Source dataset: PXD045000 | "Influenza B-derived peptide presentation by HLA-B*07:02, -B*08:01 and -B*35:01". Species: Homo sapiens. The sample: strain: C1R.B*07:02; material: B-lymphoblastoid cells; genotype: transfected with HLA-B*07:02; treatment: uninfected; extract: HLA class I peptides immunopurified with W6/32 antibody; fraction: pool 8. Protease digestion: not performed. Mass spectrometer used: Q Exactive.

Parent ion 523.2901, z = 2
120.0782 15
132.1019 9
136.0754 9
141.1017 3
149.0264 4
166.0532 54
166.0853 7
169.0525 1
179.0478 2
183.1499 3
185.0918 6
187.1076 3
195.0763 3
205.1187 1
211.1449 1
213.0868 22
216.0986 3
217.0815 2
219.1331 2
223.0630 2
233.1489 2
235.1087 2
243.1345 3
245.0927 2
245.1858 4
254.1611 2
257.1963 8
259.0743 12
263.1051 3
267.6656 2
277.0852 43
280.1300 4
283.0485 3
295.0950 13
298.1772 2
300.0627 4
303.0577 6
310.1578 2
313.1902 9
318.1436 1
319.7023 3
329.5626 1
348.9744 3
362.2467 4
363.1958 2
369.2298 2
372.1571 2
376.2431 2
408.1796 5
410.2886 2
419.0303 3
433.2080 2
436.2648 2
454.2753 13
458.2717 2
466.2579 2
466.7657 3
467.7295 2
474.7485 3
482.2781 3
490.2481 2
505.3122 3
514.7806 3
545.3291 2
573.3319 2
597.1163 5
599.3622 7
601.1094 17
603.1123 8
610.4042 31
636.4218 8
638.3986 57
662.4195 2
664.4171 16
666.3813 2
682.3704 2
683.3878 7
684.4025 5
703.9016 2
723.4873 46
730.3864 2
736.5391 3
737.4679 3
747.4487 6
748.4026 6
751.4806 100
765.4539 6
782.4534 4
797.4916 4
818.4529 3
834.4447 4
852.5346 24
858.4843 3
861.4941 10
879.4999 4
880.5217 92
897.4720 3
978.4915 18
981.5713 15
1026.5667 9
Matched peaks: 166.0532 = y1 +M[+15.9949], 295.0950 = y2 +E, 408.1796 = y3 +I, 748.4026 = y6 +RAL, 861.4941 = y7 +L, 185.0918 = b2 +SP, 298.1772 = b3 +L, 454.2753 = b4 +R, 638.3986 = b6 +AL, 319.7023 = b6(2+), 751.4806 = b7 +I, 376.2431 = b7(2+), 880.5217 = b8 +E, 277.0852 = y2-H2O, 684.4025 = y6-CH4SO, 730.3864 = y6-H2O, 797.4916 = y7-CH4SO, 436.2648 = b4-H2O, 610.4042 = a6, 723.4873 = a7, 852.5346 = a8, 514.7806 = p-NH3(2+), 183.1499 = internal PL-CO, 211.1449 = internal PL, 243.1345 = internal IE
Sequence: SPLRALIEM[+15.9949]
Certainty: 0.99
Modified residues: oxidation on M9
Bond coverage: 6 of 8
Protein: IGF-like family receptor 1 (IGFLR1, Q9H665)
Position in protein: 307-315
Taxon: Homo sapiens
Order not fixed by the main ion series: S1-P2, A5-L6